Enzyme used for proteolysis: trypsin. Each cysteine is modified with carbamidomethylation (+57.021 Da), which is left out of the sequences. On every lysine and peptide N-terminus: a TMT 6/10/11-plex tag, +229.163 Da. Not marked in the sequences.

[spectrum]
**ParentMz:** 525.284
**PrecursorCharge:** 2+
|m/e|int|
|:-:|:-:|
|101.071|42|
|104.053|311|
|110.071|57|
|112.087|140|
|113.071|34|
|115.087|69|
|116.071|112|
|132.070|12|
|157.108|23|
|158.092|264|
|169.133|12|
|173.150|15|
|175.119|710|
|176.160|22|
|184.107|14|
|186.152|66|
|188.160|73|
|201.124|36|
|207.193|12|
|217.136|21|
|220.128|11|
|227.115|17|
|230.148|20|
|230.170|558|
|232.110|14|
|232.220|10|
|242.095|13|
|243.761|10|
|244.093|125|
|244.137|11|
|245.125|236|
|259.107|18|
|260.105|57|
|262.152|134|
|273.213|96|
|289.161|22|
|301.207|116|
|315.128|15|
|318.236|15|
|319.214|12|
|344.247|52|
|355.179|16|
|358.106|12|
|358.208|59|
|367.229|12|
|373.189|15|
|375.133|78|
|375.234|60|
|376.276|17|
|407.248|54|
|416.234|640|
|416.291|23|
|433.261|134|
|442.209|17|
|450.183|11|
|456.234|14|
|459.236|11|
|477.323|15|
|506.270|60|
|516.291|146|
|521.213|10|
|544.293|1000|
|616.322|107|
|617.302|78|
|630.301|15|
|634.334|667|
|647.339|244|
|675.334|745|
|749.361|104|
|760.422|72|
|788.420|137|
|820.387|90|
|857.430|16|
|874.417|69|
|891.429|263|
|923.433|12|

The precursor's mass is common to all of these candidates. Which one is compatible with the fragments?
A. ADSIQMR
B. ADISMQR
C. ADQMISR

Candidate C.

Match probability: 0.99
Labelled peaks: 544.293 -> b(3); 675.334 -> b(4); 175.119 -> y(1); 634.334 -> y(5); 416.234 -> b(2); 230.170 -> tag ion; 104.053 -> imm(M); 158.092 -> y(1)-17; 647.339 -> a(4); 245.125 -> y(2)-17; 112.087 -> imm(R-17); 788.420 -> b(5); 262.152 -> y(2); 244.093 -> internal DQ; 301.207 -> b(1); 616.322 -> y(5)-18; 749.361 -> y(6); 273.213 -> a(1); 375.133 -> internal DQM; 617.302 -> y(5)-17; 760.422 -> a(5); 506.270 -> y(4); 375.234 -> y(3); 358.208 -> y(3)-17; 260.105 -> internal QM; 101.071 -> imm(Q); 201.124 -> internal IS; 157.108 -> y(1)-18; 373.189 -> internal QMI; 232.110 -> internal QM-28; 244.137 -> y(2)-18